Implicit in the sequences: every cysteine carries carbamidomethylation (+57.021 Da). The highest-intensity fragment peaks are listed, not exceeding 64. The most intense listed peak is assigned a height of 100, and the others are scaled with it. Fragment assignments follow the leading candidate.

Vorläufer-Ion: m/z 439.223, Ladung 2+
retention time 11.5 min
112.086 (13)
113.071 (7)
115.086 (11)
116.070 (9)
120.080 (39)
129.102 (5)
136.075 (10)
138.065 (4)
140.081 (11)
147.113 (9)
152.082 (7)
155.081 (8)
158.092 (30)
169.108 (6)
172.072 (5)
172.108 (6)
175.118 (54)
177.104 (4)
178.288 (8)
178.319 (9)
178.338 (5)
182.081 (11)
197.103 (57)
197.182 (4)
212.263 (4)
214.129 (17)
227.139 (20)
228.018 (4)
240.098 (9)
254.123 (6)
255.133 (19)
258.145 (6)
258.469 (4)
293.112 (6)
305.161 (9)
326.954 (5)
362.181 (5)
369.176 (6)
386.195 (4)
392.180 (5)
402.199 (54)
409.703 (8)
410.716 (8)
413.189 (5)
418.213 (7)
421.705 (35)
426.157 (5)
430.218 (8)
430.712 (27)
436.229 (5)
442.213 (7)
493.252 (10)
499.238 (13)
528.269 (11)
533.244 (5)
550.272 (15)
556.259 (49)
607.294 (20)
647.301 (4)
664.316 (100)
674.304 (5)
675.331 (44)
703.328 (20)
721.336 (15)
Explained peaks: 175.118 [y1 +R] | 436.229 [y4 +GGF] | 493.252 [y5 +G] | 550.272 [y6 +G] | 607.294 [y7 +G] | 664.316 [y8 +G] | 410.716 [y9 2+ +R] | 214.129 [b2 +GR] | 442.213 [b6] | 499.238 [b7 +G] | 556.259 [b8 +G] | 703.328 [b9 +F] | 158.092 [y1-NH3] | 305.161 [y2-NH3] | 362.181 [y3-NH3] | 533.244 [y6-NH3] | 402.199 [y9-NH3 2+] | 197.103 [b2-NH3] | 254.123 [b3-NH3] | 675.331 [a9] | 430.218 [precursor-H2O 2+] | 430.712 [precursor-NH3 2+] | 172.072 [int GGG] | 112.086 [immonium R-NH3] | 120.080 [immonium F]
Candidate: GRGGGGGGFR
Probability: 0.90
Mods: none; Elemental formula: C35H56N16O11; Calculated monoisotopic mass: 876.4314 Da; Intensity explained: 66%; Backbone bonds with an ion: 9 of 9; Observed mass: 876.431 Da; Order not shown by the fragments: none

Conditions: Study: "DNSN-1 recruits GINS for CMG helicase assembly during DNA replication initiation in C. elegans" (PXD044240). The sample is from Caenorhabditis elegans. The sample: material: embryo extract; extract: immunoprecipitation of GFP- or TAP-tagged protein. The digesting enzyme was trypsin. Analysis was carried out on Q Exactive.